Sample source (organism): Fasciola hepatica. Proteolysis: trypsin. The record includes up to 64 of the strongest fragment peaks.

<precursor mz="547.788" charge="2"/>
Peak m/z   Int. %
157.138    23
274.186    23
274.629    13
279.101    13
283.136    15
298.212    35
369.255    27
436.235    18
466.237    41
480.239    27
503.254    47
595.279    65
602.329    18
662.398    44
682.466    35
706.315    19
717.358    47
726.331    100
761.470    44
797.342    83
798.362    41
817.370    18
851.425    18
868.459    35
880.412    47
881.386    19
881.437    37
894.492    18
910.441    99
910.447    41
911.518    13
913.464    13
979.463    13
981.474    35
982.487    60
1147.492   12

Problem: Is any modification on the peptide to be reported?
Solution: No, there is none to report.

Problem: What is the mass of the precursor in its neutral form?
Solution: 1093.561 Da, obtained as 2 × (m/z − 1.00728).

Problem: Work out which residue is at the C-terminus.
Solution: Arginine, R.

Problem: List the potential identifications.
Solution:
1) IALAMESFGR 0.99

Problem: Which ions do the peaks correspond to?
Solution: 466.237 (y4), 595.279 (y5), 726.331 (y6), 910.447 (y8), 981.474 (y9), 298.212 (b3), 369.255 (b4)

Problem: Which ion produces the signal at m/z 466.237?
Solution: The signal at m/z 466.237 is annotated y4: the last 4 residues (SFGR), charge 1+.